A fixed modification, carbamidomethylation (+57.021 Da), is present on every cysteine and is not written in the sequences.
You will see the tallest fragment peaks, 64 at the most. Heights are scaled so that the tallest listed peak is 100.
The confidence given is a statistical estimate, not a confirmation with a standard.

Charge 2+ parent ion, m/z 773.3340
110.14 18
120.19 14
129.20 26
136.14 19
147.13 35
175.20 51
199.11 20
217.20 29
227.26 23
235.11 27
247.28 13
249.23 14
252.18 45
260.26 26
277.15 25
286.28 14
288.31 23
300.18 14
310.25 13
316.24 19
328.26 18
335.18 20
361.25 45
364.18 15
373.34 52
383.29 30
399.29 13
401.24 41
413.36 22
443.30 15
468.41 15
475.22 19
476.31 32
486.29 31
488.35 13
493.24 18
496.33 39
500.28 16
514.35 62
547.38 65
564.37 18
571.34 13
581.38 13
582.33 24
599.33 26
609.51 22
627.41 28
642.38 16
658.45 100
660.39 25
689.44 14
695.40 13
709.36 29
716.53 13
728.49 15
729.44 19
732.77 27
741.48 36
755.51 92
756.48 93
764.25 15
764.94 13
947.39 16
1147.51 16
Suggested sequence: NHM[+15.9949]SLHDLCSGMK
Assignment confidence: 99%
Modifications: oxidation on M3; Elemental formula: C61H100N20O21S3; Precursor error: +0.0 ppm; Intensity explained: 23%; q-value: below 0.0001; Observed mass: 1544.653 Da; Residues whose order the peaks leave open: H6-D7, L8-S10, G11-M12
Assigned peaks: {"147.13": "y1+", "335.18": "y3+", "695.40": "y6+", "947.39": "y8+", "1147.51": "y10+", "716.53": "y12++", "252.18": "b2+", "399.29": "b3+", "486.29": "b4+", "599.33": "b5+", "129.20": "y1-H2O+", "260.26": "y2-H2O+", "564.37": "y5-H2O+", "235.11": "b2-NH3+", "581.38": "b5-H2O+", "571.34": "a5+", "582.33": "y5+ or b5-NH3+", "764.25": "precursor-H2O++", "110.14": "imm(H)"}

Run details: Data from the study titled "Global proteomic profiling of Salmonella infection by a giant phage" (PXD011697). The origin of the sample is Salmonella phage SPN3US. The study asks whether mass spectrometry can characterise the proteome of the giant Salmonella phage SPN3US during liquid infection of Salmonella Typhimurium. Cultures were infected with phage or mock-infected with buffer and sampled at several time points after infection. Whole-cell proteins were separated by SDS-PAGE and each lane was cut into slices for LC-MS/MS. Sample details: material: cells; medium: M9CA medium with glucose. Protein digestion was performed with trypsin. Tandem mass spectra were obtained on Orbitrap Fusion Lumos. Fragment m/z values are accurate only to about 0.5.